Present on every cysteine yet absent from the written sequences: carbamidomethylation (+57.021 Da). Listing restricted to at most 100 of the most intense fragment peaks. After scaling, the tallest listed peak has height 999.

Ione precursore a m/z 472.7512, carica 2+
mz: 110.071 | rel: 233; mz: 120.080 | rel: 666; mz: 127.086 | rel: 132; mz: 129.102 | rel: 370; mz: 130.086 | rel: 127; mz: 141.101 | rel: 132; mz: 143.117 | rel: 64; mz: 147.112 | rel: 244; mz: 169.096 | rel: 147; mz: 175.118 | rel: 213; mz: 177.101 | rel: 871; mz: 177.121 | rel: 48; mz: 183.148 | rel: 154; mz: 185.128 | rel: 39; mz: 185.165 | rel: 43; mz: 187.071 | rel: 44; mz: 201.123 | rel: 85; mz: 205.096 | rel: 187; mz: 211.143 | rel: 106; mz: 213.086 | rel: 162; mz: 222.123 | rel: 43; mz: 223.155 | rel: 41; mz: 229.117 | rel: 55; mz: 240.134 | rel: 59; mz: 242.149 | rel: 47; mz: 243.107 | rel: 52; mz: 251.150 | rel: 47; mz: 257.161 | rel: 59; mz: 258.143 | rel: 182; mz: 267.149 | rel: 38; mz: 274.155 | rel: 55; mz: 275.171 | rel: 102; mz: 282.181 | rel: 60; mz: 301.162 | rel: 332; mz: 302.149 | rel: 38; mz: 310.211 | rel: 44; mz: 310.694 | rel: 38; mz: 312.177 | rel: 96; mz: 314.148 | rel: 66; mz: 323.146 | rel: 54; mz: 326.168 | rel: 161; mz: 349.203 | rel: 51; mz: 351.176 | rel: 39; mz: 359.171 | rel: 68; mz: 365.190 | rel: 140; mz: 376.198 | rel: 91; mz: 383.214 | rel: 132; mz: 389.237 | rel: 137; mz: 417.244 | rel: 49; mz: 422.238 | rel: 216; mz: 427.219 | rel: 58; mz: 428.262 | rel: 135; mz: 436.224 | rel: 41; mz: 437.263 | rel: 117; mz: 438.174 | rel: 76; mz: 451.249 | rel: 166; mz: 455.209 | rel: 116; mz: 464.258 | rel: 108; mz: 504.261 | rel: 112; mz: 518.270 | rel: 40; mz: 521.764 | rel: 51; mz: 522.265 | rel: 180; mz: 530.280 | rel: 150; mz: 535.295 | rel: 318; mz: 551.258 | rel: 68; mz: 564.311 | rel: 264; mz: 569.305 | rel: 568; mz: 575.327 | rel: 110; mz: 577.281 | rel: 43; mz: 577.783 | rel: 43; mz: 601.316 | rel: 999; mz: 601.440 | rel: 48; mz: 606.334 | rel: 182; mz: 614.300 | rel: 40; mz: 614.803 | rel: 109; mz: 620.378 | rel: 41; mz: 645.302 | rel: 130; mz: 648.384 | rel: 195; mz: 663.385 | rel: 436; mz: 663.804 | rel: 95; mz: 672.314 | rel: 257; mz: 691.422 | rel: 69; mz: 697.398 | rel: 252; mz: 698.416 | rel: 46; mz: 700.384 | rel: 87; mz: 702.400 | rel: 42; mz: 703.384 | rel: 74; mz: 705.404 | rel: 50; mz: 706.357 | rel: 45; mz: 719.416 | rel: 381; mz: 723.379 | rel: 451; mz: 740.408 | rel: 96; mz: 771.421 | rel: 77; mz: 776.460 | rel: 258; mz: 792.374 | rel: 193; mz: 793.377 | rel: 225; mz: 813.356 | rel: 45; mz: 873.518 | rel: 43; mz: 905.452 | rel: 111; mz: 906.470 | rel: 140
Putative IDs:
1) GFK(carb)FFQK (prob. 0.90)
PTMs: carbamylation on K3; Precursor mass error: -4.0 ppm; Matched intensity: 29%; Neutral mass: 943.488 Da
What each peak is:
177.101 → a2
120.080 → Imm-F
569.305 → y4
723.379 → y5-NH3
129.102 → y1-H2O
147.112 → y1
422.238 → y3
205.096 → b2
258.143 → y2-NH3
130.086 → y1-NH3
275.171 → y2
740.408 → y5
376.198 → b3
359.171 → b3-NH3
257.161 → y2-H2O

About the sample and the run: Material from Homo sapiens was analysed. Recorded for this sample: material: colon biopsy tissue; clinical group: severe ulcerative colitis; treatment: none (no infliximab history). Digested with trypsin. Spectra were recorded on Orbitrap Exploris 480 using HCD fragmentation.